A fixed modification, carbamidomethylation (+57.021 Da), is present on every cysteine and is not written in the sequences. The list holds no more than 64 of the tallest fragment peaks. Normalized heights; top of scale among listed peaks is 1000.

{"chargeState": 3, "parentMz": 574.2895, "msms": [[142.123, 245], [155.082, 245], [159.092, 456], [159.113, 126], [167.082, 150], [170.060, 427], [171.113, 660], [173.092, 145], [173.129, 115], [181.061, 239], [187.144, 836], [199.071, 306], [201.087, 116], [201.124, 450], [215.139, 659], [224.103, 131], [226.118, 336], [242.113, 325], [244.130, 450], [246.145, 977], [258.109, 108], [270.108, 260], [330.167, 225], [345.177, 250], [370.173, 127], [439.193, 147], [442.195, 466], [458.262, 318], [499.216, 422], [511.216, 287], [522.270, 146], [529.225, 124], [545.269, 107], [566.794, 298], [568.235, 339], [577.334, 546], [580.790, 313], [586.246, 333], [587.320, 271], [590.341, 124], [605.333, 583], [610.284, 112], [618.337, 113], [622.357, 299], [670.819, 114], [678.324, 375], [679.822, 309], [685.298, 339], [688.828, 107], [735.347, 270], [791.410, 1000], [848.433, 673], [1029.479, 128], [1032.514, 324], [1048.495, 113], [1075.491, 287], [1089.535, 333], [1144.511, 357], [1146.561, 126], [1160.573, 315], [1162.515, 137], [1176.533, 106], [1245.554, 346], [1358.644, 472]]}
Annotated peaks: y3 (246.15), b2 (215.14), b3 (330.17), b4 (458.26), b5 (605.33), b6 (791.41), b7 (848.43), b9 (1032.51), b10 (1089.54), b10^2 (545.27), b11 (1160.57), b11^2 (580.79), b13^2 (688.83), b5-H2O (587.32), b13-H2O (1358.64), b13-H2O^2 (679.82), a2 (187.14), a5 (577.33), int(GP) (155.08), int(IG) (171.11), int(AE-CO) (173.09), int(AE) (201.09), int(GPS-H2O) (224.10), int(GPS) (242.11), int(DK) (244.13), int(GAE) (258.11), int(TDK) (345.18), int(PSGAE) (442.20), int(PSGAES) (529.23), immonium W (159.09)
Match: ITDKFWGPSGAESVIGG
Confidence in the match: 0.99
Runners-up: -
PTMs: none | Elemental formula: C78H117N19O25 | Theoretical neutral mass: 1719.8468 Da | Bond coverage: 11 of 16 | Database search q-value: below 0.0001 | Protein: Glypican-1 (Gpc1, Q9QZF2) | Residues: 299-315 | Protein's organism: Mus musculus

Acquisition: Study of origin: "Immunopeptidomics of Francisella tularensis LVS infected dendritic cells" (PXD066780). The peptides went into the measurement without being digested by a protease. Measured on Q Exactive.